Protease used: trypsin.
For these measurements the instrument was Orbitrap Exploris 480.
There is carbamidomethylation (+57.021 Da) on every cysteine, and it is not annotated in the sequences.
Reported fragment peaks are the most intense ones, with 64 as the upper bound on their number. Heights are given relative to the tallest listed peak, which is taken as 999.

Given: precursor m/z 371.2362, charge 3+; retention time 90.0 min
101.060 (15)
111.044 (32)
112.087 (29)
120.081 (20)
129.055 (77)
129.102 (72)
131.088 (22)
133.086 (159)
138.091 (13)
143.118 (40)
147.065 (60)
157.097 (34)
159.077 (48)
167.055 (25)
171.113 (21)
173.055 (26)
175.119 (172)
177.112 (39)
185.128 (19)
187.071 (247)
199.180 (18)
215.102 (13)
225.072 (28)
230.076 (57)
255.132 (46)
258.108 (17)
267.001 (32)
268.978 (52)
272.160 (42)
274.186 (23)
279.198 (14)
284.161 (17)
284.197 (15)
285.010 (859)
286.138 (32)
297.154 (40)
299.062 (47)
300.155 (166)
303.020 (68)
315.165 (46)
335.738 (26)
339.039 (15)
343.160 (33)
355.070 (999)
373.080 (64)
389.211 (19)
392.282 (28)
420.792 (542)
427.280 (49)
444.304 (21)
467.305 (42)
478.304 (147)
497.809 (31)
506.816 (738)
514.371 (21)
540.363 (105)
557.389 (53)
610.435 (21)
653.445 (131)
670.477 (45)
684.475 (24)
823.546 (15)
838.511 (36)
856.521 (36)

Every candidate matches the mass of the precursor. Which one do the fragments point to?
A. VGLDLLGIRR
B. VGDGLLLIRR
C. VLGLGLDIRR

Candidate B, VGDGLLLIRR. Count of matched b and y ions: 5 for A, 11 for B and 3 for C.

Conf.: near certain
Peak assignments: 112.087 -> Imm-R-NH3; 129.102 -> a2; 157.097 -> b2; 175.119 -> y1; 230.076 -> internal GDG; 279.198 -> y4^2; 284.197 -> internal GLL; 286.138 -> internal DGL; 335.738 -> y5^2; 343.160 -> internal GDGL; 392.282 -> y6^2; 420.792 -> y7^2; 427.280 -> y3-NH3; 444.304 -> y3; 478.304 -> y8^2; 497.809 -> y9-H2O^2; 506.816 -> y9^2; 540.363 -> y4-NH3; 557.389 -> y4; 653.445 -> y5-NH3; 670.477 -> y5; 823.546 -> y7-NH3